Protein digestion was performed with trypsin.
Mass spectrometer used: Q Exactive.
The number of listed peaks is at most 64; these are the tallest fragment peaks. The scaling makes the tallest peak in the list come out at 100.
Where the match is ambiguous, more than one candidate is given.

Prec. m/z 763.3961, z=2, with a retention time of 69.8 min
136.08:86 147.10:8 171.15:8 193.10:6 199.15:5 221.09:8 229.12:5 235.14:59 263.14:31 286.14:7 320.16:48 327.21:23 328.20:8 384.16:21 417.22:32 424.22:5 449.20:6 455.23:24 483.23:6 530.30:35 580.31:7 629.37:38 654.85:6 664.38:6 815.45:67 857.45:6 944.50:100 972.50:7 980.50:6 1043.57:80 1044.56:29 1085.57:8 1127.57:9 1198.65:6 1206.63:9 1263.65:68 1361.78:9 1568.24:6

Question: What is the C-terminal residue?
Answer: Arginine [R].

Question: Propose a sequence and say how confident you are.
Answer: VYGYVEWVLGNAR [near certain, 99%]

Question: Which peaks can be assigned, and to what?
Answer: immonium Y = 136.08; YG-CO internal = 193.10; YG internal = 221.09; VE internal = 229.12; a2 = 235.14; b2 = 263.14; b3 = 320.16; YGY internal = 384.16; y4 = 417.22; GYVE internal = 449.20; a4 = 455.23; b4 = 483.23; y5 = 530.30; y6 = 629.37; y7 = 815.45; y8 = 944.50; y9 = 1043.57; y10 = 1206.63; y11 = 1263.65

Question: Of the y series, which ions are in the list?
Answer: y4, y5, y6, y7, y8, y9, y10 and y11.

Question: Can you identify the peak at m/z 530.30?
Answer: Peak m/z 530.30 -> y5: the last 5 residues (LGNAR), charge 1+.

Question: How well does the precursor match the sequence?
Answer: The error is +3.4 ppm relative to the theoretical m/z of 763.3935.

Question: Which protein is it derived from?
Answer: Cyclic beta 1-2 glucan synthetase (BruAb1_0108, Q57FR0), residues 2224 to 2236.